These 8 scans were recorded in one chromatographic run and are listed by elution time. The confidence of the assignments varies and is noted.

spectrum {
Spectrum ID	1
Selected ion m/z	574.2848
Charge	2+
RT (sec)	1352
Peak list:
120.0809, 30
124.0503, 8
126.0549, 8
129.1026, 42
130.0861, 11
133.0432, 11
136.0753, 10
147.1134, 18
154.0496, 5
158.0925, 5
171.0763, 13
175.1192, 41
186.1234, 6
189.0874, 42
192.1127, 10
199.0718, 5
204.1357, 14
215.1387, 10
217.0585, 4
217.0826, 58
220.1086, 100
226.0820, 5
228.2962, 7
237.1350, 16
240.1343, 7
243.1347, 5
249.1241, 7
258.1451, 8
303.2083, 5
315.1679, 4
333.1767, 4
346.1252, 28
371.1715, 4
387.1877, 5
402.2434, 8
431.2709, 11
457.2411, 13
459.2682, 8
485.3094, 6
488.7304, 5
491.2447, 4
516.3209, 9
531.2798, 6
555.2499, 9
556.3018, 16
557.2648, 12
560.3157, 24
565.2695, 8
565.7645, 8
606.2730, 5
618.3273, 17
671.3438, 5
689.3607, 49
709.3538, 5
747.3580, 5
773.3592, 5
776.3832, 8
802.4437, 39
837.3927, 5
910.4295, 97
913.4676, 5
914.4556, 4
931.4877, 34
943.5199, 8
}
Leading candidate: SEELEEAK[Carbamidomethyl]R - moderate, 70%
Fragment ions: 175.1192 [y1] | 431.2709 [y3] | 560.3157 [y4] | 689.3607 [y5] | 802.4437 [y6] | 931.4877 [y7] | 217.0826 [b2] | 346.1252 [b3] | 158.0925 [y1-NH3] | 671.3438 [y5-H2O] | 913.4676 [y7-H2O] | 914.4556 [y7-NH3] | 457.2411 [y7-H2O++] | 199.0718 [b2-H2O] | 189.0874 [a2]

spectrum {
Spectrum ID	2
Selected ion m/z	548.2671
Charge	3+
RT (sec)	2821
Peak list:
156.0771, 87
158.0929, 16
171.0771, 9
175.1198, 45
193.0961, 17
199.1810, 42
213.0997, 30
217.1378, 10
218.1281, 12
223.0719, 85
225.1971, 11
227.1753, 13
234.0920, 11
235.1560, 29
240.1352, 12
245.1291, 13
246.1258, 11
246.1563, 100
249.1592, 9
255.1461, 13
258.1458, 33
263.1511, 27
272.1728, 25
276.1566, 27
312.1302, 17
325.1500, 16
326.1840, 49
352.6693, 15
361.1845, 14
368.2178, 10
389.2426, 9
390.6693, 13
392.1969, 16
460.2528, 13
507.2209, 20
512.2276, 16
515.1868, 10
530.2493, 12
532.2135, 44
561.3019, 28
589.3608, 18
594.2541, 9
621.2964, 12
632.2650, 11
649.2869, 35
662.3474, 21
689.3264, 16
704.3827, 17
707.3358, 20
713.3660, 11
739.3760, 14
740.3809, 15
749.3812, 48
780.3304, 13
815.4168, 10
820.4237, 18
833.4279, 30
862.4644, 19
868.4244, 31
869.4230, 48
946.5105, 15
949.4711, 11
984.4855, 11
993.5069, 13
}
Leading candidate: C[Carbamidomethyl]TLHHMLSTTVDAR as its M+1 isotope - very high, 99%
Cleavages seen: 10 of 13
Source protein: Uncharacterized protein (A0A8R1WMI8)
Residues: 139-152
Order not shown by the fragments: C1-H4
Fragment ions: 175.1198 [y1] | 246.1563 [y2] | 361.1845 [y3] | 460.2528 [y4] | 561.3019 [y5] | 662.3474 [y6] | 749.3812 [y7] | 862.4644 [y8] | 993.5069 [y9] | 512.2276 [b4] | 649.2869 [b5] | 325.1500 [b5++] | 780.3304 [b6] | 390.6693 [b6++] | 158.0929 [y1-NH3] | 234.0920 [a2] | 621.2964 [a5]

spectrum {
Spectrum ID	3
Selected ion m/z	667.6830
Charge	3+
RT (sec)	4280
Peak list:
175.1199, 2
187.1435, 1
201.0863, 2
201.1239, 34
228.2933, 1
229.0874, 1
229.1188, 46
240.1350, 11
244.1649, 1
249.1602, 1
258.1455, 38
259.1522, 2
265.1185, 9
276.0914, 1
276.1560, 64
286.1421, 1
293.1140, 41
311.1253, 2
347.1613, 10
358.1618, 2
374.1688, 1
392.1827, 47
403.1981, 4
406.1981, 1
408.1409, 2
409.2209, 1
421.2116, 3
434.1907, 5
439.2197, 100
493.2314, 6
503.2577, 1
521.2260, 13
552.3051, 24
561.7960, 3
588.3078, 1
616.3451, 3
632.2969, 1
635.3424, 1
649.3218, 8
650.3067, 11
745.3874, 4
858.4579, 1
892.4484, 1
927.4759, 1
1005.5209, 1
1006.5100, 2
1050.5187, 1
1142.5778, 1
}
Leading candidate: KLQAELEDTNIELEAQR as its M+1 isotope - moderate, 75%
Fragment ions: 175.1199 [y1] | 503.2577 [y4] | 616.3451 [y5] | 745.3874 [y6] | 858.4579 [y7] | 927.4759 [b8] | 1142.5778 [b10] | 650.3067 [y11-H2O++] | 552.3051 [b5-H2O]

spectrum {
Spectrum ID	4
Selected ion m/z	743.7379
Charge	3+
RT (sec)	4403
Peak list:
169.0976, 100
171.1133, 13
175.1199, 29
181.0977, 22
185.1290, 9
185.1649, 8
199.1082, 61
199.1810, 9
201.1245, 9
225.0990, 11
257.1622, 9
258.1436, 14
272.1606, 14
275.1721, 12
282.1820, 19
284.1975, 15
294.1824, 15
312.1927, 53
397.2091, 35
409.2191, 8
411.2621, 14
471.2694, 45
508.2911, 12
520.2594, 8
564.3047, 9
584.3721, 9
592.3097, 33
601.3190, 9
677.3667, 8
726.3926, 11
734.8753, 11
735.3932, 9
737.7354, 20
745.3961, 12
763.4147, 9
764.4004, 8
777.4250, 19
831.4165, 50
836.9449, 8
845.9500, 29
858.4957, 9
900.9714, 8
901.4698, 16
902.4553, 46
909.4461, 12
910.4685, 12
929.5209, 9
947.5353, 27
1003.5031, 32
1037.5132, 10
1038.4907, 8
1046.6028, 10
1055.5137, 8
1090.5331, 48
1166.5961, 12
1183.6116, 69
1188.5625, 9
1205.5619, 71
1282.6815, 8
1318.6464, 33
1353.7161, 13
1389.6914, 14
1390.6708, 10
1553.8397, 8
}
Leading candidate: [Acetyl]-VGIVQHSIAVPTDRPVNEQK - high, 85%
Cleavages seen: 10 of 19
Source protein: Beta-ureidopropionase (100329149, D2Y5R5)
Residues: 74-93
Order not shown by the fragments: V1-G2, P11-E18, Q19-K20
Fragment ions: 275.1721 [y2] | 1183.6116 [y10] | 592.3097 [y10++] | 1282.6815 [y11] | 1353.7161 [y12] | 677.3667 [y12++] | 1553.8397 [y14] | 777.4250 [y14++] | 845.9500 [y15++] | 199.1082 [b2] | 312.1927 [b3] | 411.2621 [b4] | 763.4147 [b7] | 947.5353 [b9] | 1046.6028 [b10] | 257.1622 [y2-H2O] | 258.1436 [y2-NH3] | 1166.5961 [y10-NH3] | 836.9449 [y15-H2O++] | 900.9714 [y16-H2O++] | 901.4698 [y16-NH3++] | 181.0977 [b2-H2O] | 294.1824 [b3-H2O] | 745.3961 [b7-H2O] | 858.4957 [b8-H2O] | 929.5209 [b9-H2O] | 171.1133 [a2] | 284.1975 [a3] | 737.7354 [precursor-H2O+++] | 185.1290 [int IA] | 201.1245 [int SI] | 225.0990 [int HS] | 272.1606 [int SIA] | 409.2191 [int HSIA]

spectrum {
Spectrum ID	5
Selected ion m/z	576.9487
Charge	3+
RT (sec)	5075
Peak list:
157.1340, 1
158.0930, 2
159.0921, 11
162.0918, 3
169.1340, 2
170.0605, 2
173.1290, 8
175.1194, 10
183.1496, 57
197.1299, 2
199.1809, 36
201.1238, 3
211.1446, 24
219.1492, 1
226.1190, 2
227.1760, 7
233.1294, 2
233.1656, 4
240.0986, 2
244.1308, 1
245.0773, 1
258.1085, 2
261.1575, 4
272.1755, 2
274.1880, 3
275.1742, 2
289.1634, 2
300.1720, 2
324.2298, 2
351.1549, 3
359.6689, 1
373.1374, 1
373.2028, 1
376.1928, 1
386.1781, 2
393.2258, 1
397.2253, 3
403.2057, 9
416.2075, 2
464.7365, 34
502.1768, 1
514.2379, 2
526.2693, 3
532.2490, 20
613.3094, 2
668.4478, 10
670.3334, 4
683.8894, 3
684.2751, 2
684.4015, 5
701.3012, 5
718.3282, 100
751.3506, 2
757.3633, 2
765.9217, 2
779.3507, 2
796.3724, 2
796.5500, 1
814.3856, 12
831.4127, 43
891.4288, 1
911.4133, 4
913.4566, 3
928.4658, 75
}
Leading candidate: SLDEQELVGSGGYFAR as its M+1 isotope - high, 90%
Cleavages seen: 8 of 15
Source protein: gamma-glutamylcyclotransferase (A0A8R2LUS9)
Residues: 103-118
Order not shown by the fragments: S1-L2, D3-L7, G12-Y13, F14-A15
Fragment ions: 175.1194 [y1] | 393.2258 [y3] | 613.3094 [y5] | 670.3334 [y6] | 757.3633 [y7] | 814.3856 [y8] | 913.4566 [y9] | 201.1238 [b2] | 158.0930 [y1-NH3] | 796.3724 [y8-H2O] | 173.1290 [a2]

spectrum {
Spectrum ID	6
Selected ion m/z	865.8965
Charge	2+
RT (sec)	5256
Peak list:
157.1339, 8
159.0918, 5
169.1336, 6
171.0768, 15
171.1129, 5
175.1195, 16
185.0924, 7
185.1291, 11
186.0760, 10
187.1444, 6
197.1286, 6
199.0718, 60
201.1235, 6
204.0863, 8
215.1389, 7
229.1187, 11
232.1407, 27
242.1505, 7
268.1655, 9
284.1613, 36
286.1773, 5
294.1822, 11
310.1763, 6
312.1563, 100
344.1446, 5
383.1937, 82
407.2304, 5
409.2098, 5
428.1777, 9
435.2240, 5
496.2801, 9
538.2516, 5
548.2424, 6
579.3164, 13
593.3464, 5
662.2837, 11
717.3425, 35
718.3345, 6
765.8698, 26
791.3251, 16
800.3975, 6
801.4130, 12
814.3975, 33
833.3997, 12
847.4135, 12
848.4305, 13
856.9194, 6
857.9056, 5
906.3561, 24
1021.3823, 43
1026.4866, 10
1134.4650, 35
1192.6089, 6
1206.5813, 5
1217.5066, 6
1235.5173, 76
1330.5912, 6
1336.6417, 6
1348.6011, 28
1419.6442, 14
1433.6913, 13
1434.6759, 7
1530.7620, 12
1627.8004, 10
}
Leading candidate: [Delta:H(2)C(2)]-DGLALTLDDENSNDGR - high, 85%
Cleavages seen: 12 of 15
Source protein: 30K protein 3 (H9B436)
Residues: 114-129
Order not shown by the fragments: D1-G2, S12-D14
Fragment ions: 175.1195 [y1] | 232.1407 [y2] | 548.2424 [y5] | 662.2837 [y6] | 791.3251 [y7] | 906.3561 [y8] | 1021.3823 [y9] | 1134.4650 [y10] | 1235.5173 [y11] | 1348.6011 [y12] | 1419.6442 [y13] | 199.0718 [b2] | 312.1563 [b3] | 383.1937 [b4] | 496.2801 [b5] | 1217.5066 [y11-H2O] | 1330.5912 [y12-H2O] | 579.3164 [b6-H2O] | 171.0768 [a2] | 284.1613 [a3] | 157.1339 [int LA-CO] | 171.1129 [int GL] | 185.1291 [int LA] | 187.1444 [int LT-CO] | 197.1286 [int LT-H2O] | 201.1235 [int LD-CO] | 215.1389 [int LT] | 229.1187 [int LD] | 242.1505 [int GLA] | 268.1655 [int ALT-H2O] | 286.1773 [int ALT] | 344.1446 [int LDD]

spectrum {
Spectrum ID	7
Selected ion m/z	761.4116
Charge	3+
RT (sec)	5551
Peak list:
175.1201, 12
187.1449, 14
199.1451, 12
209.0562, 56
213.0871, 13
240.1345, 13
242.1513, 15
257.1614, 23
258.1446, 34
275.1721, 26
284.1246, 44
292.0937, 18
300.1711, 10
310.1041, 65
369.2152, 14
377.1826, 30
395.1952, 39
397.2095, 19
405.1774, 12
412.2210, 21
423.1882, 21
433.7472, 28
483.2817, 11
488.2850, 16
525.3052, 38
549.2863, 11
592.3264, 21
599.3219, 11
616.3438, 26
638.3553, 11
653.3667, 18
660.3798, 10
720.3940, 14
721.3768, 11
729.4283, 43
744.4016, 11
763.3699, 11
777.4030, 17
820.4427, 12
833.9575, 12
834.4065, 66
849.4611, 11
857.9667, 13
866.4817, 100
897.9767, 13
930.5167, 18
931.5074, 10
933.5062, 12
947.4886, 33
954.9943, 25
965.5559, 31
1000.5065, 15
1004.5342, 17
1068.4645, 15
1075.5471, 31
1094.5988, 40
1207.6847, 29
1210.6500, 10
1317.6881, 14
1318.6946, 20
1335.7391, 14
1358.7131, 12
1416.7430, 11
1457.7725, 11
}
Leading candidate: EGTIKPDAIQIEVHLQNVQK and a sodium ion in place of a proton (+21.982 Da), position not fixed by the fragments - high, 90%
Source protein: 3DE-3beta-reductase (101735876, A0A1B2G267)
Residues: 192-211
Fragment ions: 275.1721 [y2] | 488.2850 [y4] | 616.3438 [y5] | 729.4283 [y6] | 866.4817 [y7] | 433.7472 [y7++] | 965.5559 [y8] | 483.2817 [y8++] | 1094.5988 [y9] | 1207.6847 [y10] | 1335.7391 [y11] | 930.5167 [y16++] | 209.0562 [b2] | 310.1041 [b3] | 423.1882 [b4] | 763.3699 [b7] | 834.4065 [b8] | 947.4886 [b9] | 1075.5471 [b10] | 1317.6881 [b12] | 1416.7430 [b13] | 777.4030 [b14++] | 833.9575 [b15++] | 897.9767 [b16++] | 954.9943 [b17++] | 1004.5342 [b18++] | 257.1614 [y2-H2O] | 258.1446 [y2-NH3] | 599.3219 [y5-NH3] | 849.4611 [y7-NH3] | 857.9667 [y15-NH3++] | 292.0937 [b3-H2O] | 405.1774 [b4-H2O] | 395.1952 [a4] | 213.0871 [int PD] | 242.1513 [int IQ] | 284.1246 [int PDA] | 397.2095 [int PDAI] | 412.2210 [int KPDA] | 638.3553 [int PDAIQI] | 1318.6946 [b12 13C]

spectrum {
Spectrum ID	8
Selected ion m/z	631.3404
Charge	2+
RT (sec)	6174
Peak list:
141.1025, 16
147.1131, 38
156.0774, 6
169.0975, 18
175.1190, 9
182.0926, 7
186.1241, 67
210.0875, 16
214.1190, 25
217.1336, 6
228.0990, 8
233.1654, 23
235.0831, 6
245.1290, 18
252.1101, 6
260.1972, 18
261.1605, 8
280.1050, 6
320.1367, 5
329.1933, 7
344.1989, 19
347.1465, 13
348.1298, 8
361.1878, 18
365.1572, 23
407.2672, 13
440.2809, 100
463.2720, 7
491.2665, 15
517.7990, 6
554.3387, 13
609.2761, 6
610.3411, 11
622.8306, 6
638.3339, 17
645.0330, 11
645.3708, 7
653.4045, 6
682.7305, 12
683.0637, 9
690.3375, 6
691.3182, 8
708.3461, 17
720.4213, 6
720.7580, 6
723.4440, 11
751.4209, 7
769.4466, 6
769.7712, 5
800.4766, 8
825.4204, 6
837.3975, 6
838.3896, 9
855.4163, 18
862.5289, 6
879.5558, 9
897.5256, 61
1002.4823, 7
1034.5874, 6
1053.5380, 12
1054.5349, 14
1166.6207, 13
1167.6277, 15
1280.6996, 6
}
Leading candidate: [Acetyl]-ANHPFVFFLK - moderate, 65%
Fragment ions: 147.1131 [y1] | 260.1972 [y2] | 407.2672 [y3] | 554.3387 [y4] | 653.4045 [y5] | 800.4766 [y6] | 897.5256 [y7] | 1034.5874 [y8] | 517.7990 [y8++] | 228.0990 [b2] | 365.1572 [b3] | 609.2761 [b5] | 708.3461 [b6] | 855.4163 [b7] | 1002.4823 [b8] | 210.0875 [b2-H2O] | 347.1465 [b3-H2O] | 348.1298 [b3-NH3] | 690.3375 [b6-H2O] | 691.3182 [b6-NH3] | 837.3975 [b7-H2O] | 838.3896 [b7-NH3] | 622.8306 [precursor-NH3++] | 344.1989 [int PFV] | 491.2665 [int PFVF] | 638.3339 [int PFVFF] | 751.4209 [int PFVFFL]

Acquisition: This sample is of Bombyx mori origin. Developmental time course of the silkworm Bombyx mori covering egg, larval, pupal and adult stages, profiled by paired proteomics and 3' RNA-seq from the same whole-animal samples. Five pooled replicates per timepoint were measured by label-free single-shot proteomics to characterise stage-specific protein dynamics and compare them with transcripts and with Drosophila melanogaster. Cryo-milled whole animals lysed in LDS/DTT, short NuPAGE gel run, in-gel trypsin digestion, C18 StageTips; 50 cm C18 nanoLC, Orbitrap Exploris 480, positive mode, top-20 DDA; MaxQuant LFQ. Experimental condition: material: whole animal; time: pupa, day 3 post-pupation; stage: pupa. Cleavage enzyme: trypsin. Spectra were recorded on Orbitrap Exploris 480 using HCD fragmentation.